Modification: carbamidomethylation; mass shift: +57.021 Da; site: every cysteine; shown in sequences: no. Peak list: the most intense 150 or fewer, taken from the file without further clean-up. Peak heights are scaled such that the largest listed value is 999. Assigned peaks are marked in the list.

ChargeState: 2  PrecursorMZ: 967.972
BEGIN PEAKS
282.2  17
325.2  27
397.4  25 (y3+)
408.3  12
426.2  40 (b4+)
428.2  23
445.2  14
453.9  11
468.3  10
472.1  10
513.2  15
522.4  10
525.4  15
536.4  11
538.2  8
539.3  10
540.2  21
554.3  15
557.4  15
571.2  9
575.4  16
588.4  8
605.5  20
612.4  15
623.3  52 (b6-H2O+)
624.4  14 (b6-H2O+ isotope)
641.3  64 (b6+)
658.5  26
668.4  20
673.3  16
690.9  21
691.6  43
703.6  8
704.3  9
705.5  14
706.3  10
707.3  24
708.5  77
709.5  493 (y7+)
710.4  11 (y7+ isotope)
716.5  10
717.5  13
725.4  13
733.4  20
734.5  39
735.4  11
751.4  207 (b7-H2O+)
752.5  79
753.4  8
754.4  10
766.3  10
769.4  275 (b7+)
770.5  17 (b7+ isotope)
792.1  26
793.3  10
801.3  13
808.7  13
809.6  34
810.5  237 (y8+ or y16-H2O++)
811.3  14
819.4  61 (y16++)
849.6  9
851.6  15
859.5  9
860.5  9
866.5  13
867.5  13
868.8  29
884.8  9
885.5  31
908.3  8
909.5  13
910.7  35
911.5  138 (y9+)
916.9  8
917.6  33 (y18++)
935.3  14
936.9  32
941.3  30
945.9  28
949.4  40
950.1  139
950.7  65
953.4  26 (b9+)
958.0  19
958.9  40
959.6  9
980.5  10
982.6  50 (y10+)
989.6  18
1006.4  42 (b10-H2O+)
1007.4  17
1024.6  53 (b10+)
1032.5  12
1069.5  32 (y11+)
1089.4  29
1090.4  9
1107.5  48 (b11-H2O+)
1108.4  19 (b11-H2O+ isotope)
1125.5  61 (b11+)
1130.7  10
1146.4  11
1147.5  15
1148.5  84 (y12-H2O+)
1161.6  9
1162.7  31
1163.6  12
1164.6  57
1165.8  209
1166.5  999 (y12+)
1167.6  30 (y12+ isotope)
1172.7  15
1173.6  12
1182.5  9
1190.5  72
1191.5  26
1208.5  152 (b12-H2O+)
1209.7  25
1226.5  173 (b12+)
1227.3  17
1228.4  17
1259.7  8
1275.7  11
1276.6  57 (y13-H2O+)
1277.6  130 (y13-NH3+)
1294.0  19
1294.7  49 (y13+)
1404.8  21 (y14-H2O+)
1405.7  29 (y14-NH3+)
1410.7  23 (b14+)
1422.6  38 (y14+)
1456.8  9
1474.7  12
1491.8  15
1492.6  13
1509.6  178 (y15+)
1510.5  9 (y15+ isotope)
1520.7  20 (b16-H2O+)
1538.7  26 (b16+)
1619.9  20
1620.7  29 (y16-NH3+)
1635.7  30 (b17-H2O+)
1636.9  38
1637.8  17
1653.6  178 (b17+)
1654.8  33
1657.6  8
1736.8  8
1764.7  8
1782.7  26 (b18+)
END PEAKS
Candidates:
* TPVQSQQPSATTPSGADEK[Label:13C(6)]: 99%
Elemental formula: C73[13C]6H129N23O33; Calculated monoisotopic mass: 1933.9324 Da; Explained intensity: 64%; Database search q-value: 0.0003; Neutral mass: 1933.929 Da

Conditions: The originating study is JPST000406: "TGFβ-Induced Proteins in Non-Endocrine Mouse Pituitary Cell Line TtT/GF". The specimen is from Mus musculus. Recorded for this sample: strain: TtT/GF; material: cultured cells; silac mix: vehicle (light) and SB431542 TGFβ receptor I inhibitor (heavy); fraction: fraction 4. Proteins were digested with trypsin. Acquisition was done on LTQ Orbitrap. Fragments were measured at unit resolution, so match them within 0.5 m/z.